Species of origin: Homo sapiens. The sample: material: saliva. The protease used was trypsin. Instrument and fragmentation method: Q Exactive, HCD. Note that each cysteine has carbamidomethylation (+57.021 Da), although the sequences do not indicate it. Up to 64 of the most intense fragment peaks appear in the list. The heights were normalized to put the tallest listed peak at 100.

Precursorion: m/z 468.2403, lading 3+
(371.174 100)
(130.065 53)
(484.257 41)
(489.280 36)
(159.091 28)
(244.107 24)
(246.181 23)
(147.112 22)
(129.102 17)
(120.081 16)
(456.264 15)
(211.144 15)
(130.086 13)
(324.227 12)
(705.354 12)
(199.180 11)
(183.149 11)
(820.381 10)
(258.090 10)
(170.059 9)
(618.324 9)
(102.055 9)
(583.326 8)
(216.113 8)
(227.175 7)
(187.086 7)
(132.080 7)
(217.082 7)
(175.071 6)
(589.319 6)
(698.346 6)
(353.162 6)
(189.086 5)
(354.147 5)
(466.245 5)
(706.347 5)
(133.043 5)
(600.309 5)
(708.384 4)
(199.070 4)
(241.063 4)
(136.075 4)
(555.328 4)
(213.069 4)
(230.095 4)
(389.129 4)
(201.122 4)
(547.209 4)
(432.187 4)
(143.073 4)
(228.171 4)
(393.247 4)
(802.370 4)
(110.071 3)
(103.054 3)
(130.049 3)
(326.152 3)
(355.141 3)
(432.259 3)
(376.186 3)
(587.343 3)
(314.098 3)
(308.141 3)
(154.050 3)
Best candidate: CPLLVDSEGWVK (99%)
Calculated mass: 1401.6962 Da; Precursor mass error: +2.0 ppm; Bond coverage: 10 of 11; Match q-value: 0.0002; Measured neutral mass: 1401.699 Da; Residues the ladder does not order: C1-P2
Labelled peaks:
b_3	371.174
b_4	484.257
y_4	489.280
imm(W)	159.091
int GW	244.107
y_2	246.181
y_1	147.112
y_1-H2O	129.102
a_4	456.264
int PL	211.144
y_1-NH3	130.086
int PLL	324.227
y_6	705.354
int LL-CO	199.180
int PL-CO	183.149
y_7	820.381
b_2	258.090
y_5	618.324
imm(E)	102.055
b_5	583.326
int GW-CO	216.113
int LL	227.175
int SE	217.082
b_6	698.346
b_3-H2O	353.162
int SE-CO	189.086
b_4-H2O	466.245
a_1	133.043
y_5-H2O	600.309
int SE-H2O	199.070
a_5	555.328
a_2	230.095
int DSEG	389.129
y_2-H2O	228.171
y_7-H2O	802.370
y_3	432.259